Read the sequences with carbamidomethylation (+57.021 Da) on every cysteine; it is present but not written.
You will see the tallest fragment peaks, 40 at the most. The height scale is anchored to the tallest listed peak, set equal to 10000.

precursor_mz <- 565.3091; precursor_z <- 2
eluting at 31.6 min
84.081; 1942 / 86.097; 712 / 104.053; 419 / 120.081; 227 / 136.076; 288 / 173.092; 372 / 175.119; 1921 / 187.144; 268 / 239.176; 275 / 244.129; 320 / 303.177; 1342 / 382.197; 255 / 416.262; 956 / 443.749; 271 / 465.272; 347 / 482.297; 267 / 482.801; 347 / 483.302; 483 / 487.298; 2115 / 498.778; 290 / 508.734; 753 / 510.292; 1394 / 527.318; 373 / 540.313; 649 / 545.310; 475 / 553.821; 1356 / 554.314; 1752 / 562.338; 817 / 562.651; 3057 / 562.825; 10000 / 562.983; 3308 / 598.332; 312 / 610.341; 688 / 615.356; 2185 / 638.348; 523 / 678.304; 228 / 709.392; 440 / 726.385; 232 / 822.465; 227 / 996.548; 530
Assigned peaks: 175.119 (y1); 610.341 (y5); 443.749 (y7++); 173.092 (b2); 244.129 (b3); 86.097 (immonium L/I); 136.076 (immonium Y)
Proposed peptides: {"TAAYIHALNR": "90%"}
Molecular formula: C50H80N16O14
Bonds covered: 4 of 9
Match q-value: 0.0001
Protein: NADP-specific glutamate dehydrogenase (gdhA, P54386)
Position in protein: 402-411
Species: Synechocystis sp.

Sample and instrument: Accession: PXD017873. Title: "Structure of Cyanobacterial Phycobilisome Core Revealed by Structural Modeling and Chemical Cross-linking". The sample originates from Synechocystis sp. PCC 6803 substr. GT-S. Conditions of this sample: treatment: BS3 chemical cross-linking. Digestion protease: trypsin. Instrument for these spectra: Q Exactive HF.